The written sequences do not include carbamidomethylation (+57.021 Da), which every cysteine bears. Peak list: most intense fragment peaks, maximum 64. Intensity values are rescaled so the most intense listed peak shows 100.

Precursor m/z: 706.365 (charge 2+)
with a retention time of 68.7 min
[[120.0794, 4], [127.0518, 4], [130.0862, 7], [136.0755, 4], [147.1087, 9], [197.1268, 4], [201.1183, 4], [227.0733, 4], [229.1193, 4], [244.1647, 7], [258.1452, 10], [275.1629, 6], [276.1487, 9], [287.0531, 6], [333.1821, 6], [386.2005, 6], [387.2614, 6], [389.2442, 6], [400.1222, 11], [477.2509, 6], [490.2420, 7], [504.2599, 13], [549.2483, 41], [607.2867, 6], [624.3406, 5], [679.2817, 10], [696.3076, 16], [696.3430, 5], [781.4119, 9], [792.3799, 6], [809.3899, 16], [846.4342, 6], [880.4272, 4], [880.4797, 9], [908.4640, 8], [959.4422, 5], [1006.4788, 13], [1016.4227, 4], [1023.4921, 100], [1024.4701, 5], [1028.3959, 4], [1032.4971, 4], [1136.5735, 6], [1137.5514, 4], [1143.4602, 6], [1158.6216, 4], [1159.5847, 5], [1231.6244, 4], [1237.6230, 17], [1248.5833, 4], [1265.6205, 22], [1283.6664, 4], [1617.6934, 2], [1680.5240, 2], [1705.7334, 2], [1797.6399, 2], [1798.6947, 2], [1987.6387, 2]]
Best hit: RYNDFIVDLEK - near certain, 99%
Modified residues: none; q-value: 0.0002; Residues whose order the peaks leave open: R1-D4
Annotation: 1023.49 (b8); 549.25 (b4); 1265.62 (b10); 1237.62 (y10-H2O); 696.31 (b5); 809.39 (b6); 504.26 (y4); 1006.48 (b8-NH3); 258.15 (y2-H2O); 679.28 (b5-NH3); 908.46 (b7); 130.09 (y1-NH3); 389.24 (y3); 792.38 (b6-NH3); 1136.57 (b9); 120.08 (imm(F)); 136.08 (imm(Y)); 229.12 (internal-DL); 1248.58 (b10-NH3)

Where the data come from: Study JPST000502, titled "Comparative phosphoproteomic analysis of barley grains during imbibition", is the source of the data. Experimental condition: organism: Hordeum vulgare; strain: Golden Promise; material: embryo; extract: phosphopeptide enrichment (HAMMOC, titania). The peptides come from proteins digested with trypsin. Mass spectrometer: TripleTOF 5600.